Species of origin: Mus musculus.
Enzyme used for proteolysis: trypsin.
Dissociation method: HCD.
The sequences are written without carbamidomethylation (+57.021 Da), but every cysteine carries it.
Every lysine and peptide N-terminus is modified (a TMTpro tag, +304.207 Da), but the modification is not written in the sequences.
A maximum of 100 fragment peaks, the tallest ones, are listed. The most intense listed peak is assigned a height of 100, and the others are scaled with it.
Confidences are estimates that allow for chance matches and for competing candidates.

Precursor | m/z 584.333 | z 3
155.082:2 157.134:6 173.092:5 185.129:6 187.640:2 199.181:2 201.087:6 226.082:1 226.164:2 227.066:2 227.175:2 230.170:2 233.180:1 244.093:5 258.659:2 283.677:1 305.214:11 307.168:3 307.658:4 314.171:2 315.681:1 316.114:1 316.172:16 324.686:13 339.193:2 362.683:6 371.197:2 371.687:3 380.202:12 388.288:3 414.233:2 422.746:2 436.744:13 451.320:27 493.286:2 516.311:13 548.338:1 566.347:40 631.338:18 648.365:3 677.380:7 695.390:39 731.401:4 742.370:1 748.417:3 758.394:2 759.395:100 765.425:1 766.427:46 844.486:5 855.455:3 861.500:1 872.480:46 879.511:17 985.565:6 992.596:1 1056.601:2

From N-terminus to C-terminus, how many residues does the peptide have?
It contains 10 residues.

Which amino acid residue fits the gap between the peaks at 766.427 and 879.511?
The match is leucine or isoleucine (L/I): gap 113.084, residue mass 113.084.

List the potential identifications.
PNDQILAEDK
Confidence: very strong, 99%

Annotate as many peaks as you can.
{"157.134": "int LA-28", "173.092": "int AE-28", "185.129": "int LA", "199.181": "int IL-28", "201.087": "int AE", "226.164": "y1^2", "227.175": "int IL", "244.093": "int DQ", "283.677": "y2^2", "305.214": "tag ion", "314.171": "int LAE", "316.114": "int AED", "339.193": "y3-18^2", "451.320": "y1", "516.311": "b2", "548.338": "y2-18", "566.347": "y2", "631.338": "b3", "677.380": "y3-18", "695.390": "y3", "731.401": "a4", "742.370": "b4-17", "748.417": "y4-18", "759.395": "b4", "766.427": "y4", "844.486": "a5", "855.455": "b5-17", "861.500": "y5-18", "872.480": "b5", "879.511": "y5", "985.565": "b6", "992.596": "y6", "1056.601": "b7"}

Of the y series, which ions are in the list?
y1, y2, y3, y4, y5 and y6.

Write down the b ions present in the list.
b2, b3, b4, b5, b6 and b7.

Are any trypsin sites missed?
None.

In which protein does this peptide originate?
Adenosine kinase (Adk, P55264), residues 51 to 60.